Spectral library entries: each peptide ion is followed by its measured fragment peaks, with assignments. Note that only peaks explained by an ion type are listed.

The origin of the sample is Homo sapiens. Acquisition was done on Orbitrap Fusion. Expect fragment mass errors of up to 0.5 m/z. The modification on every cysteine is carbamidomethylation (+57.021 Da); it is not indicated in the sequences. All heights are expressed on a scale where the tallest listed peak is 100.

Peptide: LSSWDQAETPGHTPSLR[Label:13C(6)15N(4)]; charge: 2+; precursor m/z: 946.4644
159.0 27 imm W
185.1 23 y(1)+
201.1 15 b(2)+
270.1 19 b(3)-H2O+
298.2 12 y(2)+
446.2 11 a(4)+
482.2 48 y(4)+
583.3 21 y(5)+
699.3 14 b(6)-H2O+
709.9 17 y(13)++
777.5 15 y(7)+
803.1 16 y(14)++
846.5 12 y(15)++
856.4 14 y(8)-H2O+
874.4 100 y(8)+
875.4 47 y(8)+ isotope
975.4 47 y(9)+
1104.5 46 y(10)+
1105.5 19 y(10)+ isotope
1175.5 51 y(11)+
1176.5 16 y(11)+ isotope
1281.5 23 a(12)+
1303.6 17 y(12)+
1392.5 19 b(13)-H2O+
1418.6 22 y(13)+
1419.7 12 y(13)+ isotope
Conf.: almost certain, 99%

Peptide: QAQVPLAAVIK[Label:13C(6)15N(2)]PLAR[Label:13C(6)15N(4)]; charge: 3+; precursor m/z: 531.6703
172.1 19 a(2)+
182.0 20 b(2)-H2O+
183.1 82 b(2)-NH3+
185.1 19 y(1)+
200.0 43 b(2)+
311.1 84 b(3)-NH3+
328.2 15 b(3)+
345.9 9 b(7)-H2O++
381.2 16 b(8)-H2O++
443.3 11 y(8)++
466.3 89 y(4)+
467.3 12 y(4)+ isotope
478.9 42 y(9)++
525.7 16 precursor-H2O+++
535.5 19 y(10)++
584.0 100 y(11)++
602.4 59 y(5)+
603.4 12 y(5)+ isotope
619.3 12 b(6)-H2O+
633.5 10 y(12)++
690.4 15 b(7)-H2O+
715.5 81 y(6)+
716.5 24 y(6)+ isotope
761.4 19 b(8)-H2O+
762.3 11 b(8)-H2O+ isotope
814.6 47 y(7)+
815.5 19 y(7)+ isotope
860.4 12 b(9)-H2O+
885.6 42 y(8)+
886.5 16 y(8)+ isotope
956.6 59 y(9)+
957.6 29 y(9)+ isotope
1069.6 18 y(10)+
1166.7 27 y(11)+
1167.7 16 y(11)+ isotope
Conf.: almost certain, 99%

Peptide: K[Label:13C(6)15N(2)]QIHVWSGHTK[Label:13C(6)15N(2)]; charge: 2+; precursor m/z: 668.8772
137.1 100 y(1)-H2O+
155.1 18 y(1)+
237.1 18 a(2)+
247.2 34 b(2)-H2O+
256.1 47 y(2)+
350.2 21 a(3)+
360.1 69 b(3)-H2O+
378.3 35 b(3)+
450.3 24 y(4)+
487.2 20 a(4)+
497.2 20 b(4)-H2O+
515.3 27 b(4)+
537.1 51 y(5)+
601.0 27 y(10)++
614.3 31 b(5)+
660.1 67 precursor-H2O++
705.3 25 y(6)-H2O+
723.4 81 y(6)+
724.4 28 y(6)+ isotope
804.3 28 y(7)-H2O+
822.4 65 y(7)+
823.5 25 y(7)+ isotope
959.4 75 y(8)+
960.4 45 y(8)+ isotope
1054.6 24 y(9)-H2O+
1072.5 56 y(9)+
1073.5 34 y(9)+ isotope
1081.6 24 b(9)+
Conf.: almost certain, 99%

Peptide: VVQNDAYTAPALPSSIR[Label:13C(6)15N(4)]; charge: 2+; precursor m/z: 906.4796
171.1 22 a(2)+
185.1 32 y(1)+
199.0 20 b(2)+
299.2 12 a(3)+
327.2 31 b(3)+
454.2 13 y(4)-H2O+
551.2 17 y(5)-H2O+
569.3 60 y(5)+
833.4 16 y(8)-NH3+
850.5 100 y(8)+
851.5 28 y(8)+ isotope
897.6 27 precursor-H2O++
921.5 45 y(9)+
922.4 17 y(9)+ isotope
1022.5 88 y(10)+
1023.5 25 y(10)+ isotope
1185.6 43 y(11)+
1186.6 32 y(11)+ isotope
1256.6 27 y(12)+
1257.6 15 y(12)+ isotope
1371.7 14 y(13)+
1485.6 19 y(14)+
1486.7 16 y(14)+ isotope
Conf.: almost certain, 99%

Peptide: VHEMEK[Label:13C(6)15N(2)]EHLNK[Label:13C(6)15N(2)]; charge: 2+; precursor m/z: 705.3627
137.1 14 y(1)-H2O+
155.1 8 y(1)+
209.1 22 a(2)+
237.1 100 b(2)+
251.1 6 y(2)-H2O+
269.1 37 y(2)+
366.2 40 b(3)+
367.1 8 b(3)+ isotope
382.2 10 y(3)+
501.4 6 y(4)-H2O+
519.4 19 y(4)+
587.5 9 y(9)++
626.2 7 b(5)+
628.4 12 b(10)++
630.3 6 y(5)-H2O+
655.7 41 y(10)++
696.6 16 precursor-H2O++
784.5 10 y(6)+
785.4 5 y(6)+ isotope
873.4 9 b(7)-H2O+
891.4 5 b(7)+
913.5 11 y(7)+
914.5 7 y(7)+ isotope
1027.5 6 y(8)-NH3+
1028.5 10 b(8)+
1044.5 31 y(8)+
1045.4 12 y(8)+ isotope
1141.5 8 b(9)+
1155.5 18 y(9)-H2O+
1173.5 60 y(9)+
1174.6 31 y(9)+ isotope
Conf.: almost certain, 99%